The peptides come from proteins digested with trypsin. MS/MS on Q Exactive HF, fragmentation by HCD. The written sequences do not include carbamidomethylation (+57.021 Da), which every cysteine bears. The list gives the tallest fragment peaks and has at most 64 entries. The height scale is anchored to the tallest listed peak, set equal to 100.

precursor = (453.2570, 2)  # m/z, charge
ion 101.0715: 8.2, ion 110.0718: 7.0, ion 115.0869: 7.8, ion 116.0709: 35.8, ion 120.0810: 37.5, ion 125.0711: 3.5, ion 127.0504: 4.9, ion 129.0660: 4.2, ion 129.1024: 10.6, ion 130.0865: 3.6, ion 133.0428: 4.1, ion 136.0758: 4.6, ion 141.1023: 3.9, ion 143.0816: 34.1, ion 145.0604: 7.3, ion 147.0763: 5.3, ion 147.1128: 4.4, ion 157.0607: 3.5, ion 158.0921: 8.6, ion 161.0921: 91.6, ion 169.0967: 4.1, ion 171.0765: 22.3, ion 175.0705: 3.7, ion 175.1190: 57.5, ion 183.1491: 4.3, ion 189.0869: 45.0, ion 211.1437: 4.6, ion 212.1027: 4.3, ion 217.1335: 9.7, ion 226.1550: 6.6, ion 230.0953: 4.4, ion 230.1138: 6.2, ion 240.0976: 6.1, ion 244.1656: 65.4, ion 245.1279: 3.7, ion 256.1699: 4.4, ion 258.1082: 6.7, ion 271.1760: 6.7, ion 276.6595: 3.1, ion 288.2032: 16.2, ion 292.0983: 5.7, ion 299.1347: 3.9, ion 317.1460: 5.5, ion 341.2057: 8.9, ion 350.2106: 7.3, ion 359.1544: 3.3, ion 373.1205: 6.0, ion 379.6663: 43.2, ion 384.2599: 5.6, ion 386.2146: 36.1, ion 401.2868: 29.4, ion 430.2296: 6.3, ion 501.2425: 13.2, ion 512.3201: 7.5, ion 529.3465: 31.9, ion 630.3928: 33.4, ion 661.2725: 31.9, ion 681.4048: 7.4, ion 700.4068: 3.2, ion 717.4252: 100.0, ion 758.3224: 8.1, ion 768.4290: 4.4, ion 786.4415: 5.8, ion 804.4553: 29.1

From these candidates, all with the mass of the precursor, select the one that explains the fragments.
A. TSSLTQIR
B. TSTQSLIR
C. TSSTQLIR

Option: C; peptide: TSSTQLIR.

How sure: almost certain, 99%
Fragment assignments:
* 101.0715 = immonium Q
* 147.0763 = internal SS-CO
* 157.0607 = internal SS-H2O
* 158.0921 = y1-NH3
* 161.0921 = a2
* 171.0765 = b2-H2O
* 175.0705 = internal SS
* 175.1190 = y1
* 189.0869 = b2
* 212.1027 = internal TQ-H2O
* 230.1138 = internal TQ
* 258.1082 = b3-H2O
* 271.1760 = y2-NH3
* 288.2032 = y2
* 299.1347 = internal STQ-H2O
* 317.1460 = internal STQ
* 350.2106 = y6-H2O 2+
* 359.1544 = b4-H2O
* 384.2599 = y3-NH3
* 401.2868 = y3
* 430.2296 = internal STQL
* 512.3201 = y4-NH3
* 529.3465 = y4
* 630.3928 = y5
* 717.4252 = y6
* 786.4415 = y7-H2O
* 804.4553 = y7